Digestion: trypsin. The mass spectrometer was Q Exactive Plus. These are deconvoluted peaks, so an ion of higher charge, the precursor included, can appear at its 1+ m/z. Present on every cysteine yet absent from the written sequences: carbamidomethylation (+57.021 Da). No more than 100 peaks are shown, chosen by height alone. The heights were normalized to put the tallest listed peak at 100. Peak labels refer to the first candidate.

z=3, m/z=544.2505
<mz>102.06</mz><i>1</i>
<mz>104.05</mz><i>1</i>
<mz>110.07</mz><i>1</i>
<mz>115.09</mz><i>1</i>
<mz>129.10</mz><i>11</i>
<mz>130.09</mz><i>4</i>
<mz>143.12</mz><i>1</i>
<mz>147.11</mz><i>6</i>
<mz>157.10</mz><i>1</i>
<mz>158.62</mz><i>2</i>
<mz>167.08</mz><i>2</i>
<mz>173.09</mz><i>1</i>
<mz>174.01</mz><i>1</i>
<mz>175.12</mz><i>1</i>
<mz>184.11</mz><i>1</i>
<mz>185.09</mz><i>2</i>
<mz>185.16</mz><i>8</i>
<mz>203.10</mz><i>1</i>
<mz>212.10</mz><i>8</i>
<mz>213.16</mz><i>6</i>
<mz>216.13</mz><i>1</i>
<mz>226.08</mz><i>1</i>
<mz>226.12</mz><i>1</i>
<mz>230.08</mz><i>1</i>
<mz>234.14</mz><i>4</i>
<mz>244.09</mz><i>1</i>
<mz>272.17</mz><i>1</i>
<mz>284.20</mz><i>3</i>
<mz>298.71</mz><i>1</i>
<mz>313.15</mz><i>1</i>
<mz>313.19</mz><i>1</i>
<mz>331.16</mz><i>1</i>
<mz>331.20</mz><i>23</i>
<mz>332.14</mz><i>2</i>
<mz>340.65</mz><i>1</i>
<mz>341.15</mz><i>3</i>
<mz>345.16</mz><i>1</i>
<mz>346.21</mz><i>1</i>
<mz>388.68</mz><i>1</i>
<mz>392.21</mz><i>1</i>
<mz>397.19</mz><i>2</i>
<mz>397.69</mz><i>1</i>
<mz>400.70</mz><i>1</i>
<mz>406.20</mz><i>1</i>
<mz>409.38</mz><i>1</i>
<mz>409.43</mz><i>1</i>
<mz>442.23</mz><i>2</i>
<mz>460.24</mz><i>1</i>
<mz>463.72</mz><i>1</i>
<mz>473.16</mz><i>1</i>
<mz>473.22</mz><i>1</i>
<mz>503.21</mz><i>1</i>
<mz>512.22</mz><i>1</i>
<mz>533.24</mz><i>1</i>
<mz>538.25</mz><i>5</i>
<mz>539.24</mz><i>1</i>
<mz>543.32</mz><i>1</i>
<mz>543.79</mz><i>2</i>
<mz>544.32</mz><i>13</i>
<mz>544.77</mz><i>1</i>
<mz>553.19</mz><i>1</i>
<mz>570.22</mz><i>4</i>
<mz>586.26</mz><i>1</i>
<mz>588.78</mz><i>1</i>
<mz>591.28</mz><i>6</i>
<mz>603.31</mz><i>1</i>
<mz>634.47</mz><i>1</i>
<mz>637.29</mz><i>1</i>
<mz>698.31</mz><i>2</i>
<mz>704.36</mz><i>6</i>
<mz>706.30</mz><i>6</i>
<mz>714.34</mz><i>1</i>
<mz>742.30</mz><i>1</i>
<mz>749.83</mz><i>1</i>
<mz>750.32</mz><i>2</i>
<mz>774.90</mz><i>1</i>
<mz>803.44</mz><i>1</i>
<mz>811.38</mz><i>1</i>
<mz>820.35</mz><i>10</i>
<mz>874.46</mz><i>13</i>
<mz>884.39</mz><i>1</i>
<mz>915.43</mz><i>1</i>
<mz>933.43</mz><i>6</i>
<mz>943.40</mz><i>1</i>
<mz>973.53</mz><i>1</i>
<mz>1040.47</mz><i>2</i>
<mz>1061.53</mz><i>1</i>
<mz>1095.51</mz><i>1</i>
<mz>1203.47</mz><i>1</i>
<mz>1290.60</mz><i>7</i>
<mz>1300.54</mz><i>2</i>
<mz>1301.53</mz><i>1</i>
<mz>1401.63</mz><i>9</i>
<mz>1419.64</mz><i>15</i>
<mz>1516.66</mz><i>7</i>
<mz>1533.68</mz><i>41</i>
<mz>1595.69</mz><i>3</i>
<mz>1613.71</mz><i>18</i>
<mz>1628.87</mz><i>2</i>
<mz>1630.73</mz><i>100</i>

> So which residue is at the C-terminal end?
K, that is, lysine.

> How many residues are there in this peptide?
Its length is 14 residues.

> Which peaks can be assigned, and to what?
y1 = 147.11 | y2 = 234.14 | y3 = 331.20 | y4 = 460.24 | y5 = 591.28 | y6 = 706.30 | y7 = 820.35 | y8 = 933.43 | y9 = 1061.53 | y10++ = 588.78 | y11 = 1290.60 | y12 = 1419.64 | y13 = 1533.68 | b2 = 212.10 | b3 = 341.15 | b5 = 570.22 | b6 = 698.31 | b7++ = 406.20 | b9 = 1040.47 | b10++ = 586.26 | b11 = 1300.54 | y1-H2O = 129.10 | y1-NH3 = 130.09 | y2-H2O = 216.13 | y3-H2O = 313.19 | y3-H2O++ = 157.10 | y4-H2O = 442.23 | y8-H2O = 915.43 | y11-NH3++ = 637.29 | y12-H2O = 1401.63 | y13-NH3 = 1516.66 | b5-NH3 = 553.19 | b6-H2O++ = 340.65 | b7-H2O++ = 397.19 | b7-NH3++ = 397.69 | b9-NH3++ = 512.22 | a2 = 184.11 | a3 = 313.15 | prec-H2O+++ = 538.25 | prec = 1630.73 | int. PS-H2O = 167.08 | int. PS = 185.09 | int. ND = 230.08 | int. NE = 244.09 | int. NEND = 473.16 | immonium E = 102.06 | immonium M = 104.05

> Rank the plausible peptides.
PNENDKLNDMEPSK 99%